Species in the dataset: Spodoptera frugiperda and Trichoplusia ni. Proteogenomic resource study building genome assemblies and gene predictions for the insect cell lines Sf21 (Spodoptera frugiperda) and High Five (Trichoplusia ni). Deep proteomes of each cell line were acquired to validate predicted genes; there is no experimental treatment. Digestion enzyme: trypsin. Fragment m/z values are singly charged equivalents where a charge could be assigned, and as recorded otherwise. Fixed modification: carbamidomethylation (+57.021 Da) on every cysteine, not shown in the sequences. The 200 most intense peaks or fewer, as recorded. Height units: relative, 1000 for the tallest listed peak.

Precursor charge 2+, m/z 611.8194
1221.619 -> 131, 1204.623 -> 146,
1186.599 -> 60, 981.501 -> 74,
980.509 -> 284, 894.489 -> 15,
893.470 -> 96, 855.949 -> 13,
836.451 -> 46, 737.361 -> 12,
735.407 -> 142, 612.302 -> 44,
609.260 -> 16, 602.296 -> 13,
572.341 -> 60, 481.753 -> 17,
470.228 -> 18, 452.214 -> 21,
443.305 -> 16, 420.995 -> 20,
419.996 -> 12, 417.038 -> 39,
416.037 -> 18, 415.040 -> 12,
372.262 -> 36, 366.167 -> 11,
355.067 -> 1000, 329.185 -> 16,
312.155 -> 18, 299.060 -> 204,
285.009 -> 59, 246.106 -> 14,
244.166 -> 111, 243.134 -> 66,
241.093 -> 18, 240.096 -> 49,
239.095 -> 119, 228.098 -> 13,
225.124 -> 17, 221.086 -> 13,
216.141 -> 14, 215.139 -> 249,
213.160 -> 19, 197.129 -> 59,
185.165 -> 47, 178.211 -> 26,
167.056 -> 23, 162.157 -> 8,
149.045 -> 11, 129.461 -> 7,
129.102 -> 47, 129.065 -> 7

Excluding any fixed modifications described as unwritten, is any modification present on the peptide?
No, none.

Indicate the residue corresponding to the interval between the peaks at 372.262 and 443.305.
Subtraction gives 71.043, which matches the residue mass of alanine (A) (71.037).

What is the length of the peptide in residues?
Number of residues: 11.

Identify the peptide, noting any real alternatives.
ELSGTYEAKPK, firm, 99%

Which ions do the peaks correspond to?
129.102,y1-H2O
215.139,a2
216.141,a2 13C
225.124,b2-H2O
243.134,b2
244.166,y2
312.155,b3-H2O
329.185,internal-EAK
372.262,y3
443.305,y4
470.228,b5-H2O
481.753,y9-H2O^2
572.341,y5
735.407,y6
836.451,y7
893.470,y8
980.509,y9

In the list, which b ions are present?
b2.

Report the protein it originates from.
Delta(24)-sterol reductase (SFRICE_006708, A0A2H1VSB6, Spodoptera frugiperda), residues 245 to 255; the same sequence is also encoded elsewhere (other genes: 1).

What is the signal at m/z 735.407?
The peak at m/z 735.407 is assigned to y6, which represents the last 6 residues (YEAKPK), charge 1+.